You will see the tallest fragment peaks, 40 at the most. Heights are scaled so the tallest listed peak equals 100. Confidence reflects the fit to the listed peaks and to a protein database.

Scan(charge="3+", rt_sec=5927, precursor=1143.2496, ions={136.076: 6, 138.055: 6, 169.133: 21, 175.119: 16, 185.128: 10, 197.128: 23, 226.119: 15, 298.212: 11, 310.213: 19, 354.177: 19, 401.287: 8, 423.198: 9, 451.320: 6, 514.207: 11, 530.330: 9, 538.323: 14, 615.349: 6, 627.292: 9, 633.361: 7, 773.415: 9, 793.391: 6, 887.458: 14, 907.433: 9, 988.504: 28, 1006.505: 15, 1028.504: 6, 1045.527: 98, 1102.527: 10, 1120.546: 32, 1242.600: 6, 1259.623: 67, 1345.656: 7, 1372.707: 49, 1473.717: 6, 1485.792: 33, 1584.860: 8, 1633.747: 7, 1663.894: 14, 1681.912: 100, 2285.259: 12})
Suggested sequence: LALYTAC[+57.0215]GGVNPQQC[+57.0215]LPVLLDVGTNNEELLR
Assignment confidence: confident, 99%
Close rivals: none in contention
Mods: carbamidomethylation on C7 and carbamidomethylation on C15; Molecular formula: C148H243N41O48S2; Monoisotopic mass: 3426.7276 Da; Precursor mass error: -0.2 ppm; Explained intensity: 96%; Neutral mass: 3426.727 Da
Marked peaks: 175.119 -> y1; 401.287 -> y3; 530.330 -> y4; 773.415 -> y6; 887.458 -> y7; 988.504 -> y8; 1045.527 -> y9; 1259.623 -> y11; 1372.707 -> y12; 1485.792 -> y13; 1584.860 -> y14; 1681.912 -> y15; 185.128 -> b2; 298.212 -> b3; 633.361 -> b6; 793.391 -> b7; 907.433 -> b9; 1006.505 -> b10; 1120.546 -> b11; 1345.656 -> b13; 1473.717 -> b14; 1633.747 -> b15; 1028.504 -> y9-NH3; 1242.600 -> y11-NH3; 1663.894 -> y15-H2O; 615.349 -> b6-H2O; 1102.527 -> b11-H2O; 169.133 -> internal PV-CO; 197.128 -> internal PV; 226.119 -> internal PQ; 310.213 -> internal LPV; 354.177 -> internal PQQ; 514.207 -> internal PQQC[+57.0215]; 538.323 -> internal PVLLD; 627.292 -> internal PQQC[+57.0215]L; 136.076 -> imm(Y)

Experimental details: Species of origin: Rattus norvegicus. Digest: trypsin. The data come from Q Exactive HF.